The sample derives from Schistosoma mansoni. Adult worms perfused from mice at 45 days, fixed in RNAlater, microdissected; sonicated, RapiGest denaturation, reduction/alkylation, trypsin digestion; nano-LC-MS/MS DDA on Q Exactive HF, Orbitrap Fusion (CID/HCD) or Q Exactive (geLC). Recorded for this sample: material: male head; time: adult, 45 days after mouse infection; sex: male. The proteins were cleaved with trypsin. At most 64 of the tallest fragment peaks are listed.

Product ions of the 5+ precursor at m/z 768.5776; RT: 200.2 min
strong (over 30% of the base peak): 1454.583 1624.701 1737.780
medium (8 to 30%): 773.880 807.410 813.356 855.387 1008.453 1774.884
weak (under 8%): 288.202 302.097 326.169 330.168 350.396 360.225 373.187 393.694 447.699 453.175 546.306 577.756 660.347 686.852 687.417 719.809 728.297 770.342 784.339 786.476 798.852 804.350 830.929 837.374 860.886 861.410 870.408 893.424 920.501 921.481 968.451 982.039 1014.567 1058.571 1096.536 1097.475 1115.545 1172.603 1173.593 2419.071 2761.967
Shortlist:
1. ADDYTLHSGHQNDLGLITIDLSSSLDHLFNWNVK (confidence 90%)
Elemental formula: C170H256N46O56
Calculated monoisotopic mass: 3837.8598 Da
Error: -2.1 ppm
Matched intensity: 61%
Backbone bonds with an ion: 15 of 33
Source protein: Signal peptidase complex subunit 3 (A0A3Q0KTD9)
Protein positions: 51-84
Observed mass: 3837.852 Da
Explained peaks: b(15) 1624.701; b(13) 1454.583; b(16) 1737.780; y(15) 1774.884; y(13)++ 773.880; y(6) 807.410; b(10) 1097.475; y(9) 1172.603; b(15)-NH3++ 804.350; b(3) 302.097; y(5) 660.347; b(14)++ 784.339; y(7) 920.501; b(16)-NH3++ 860.886; y(4) 546.306; y(11)++ 686.852; int. TID 330.168; y(3) 360.225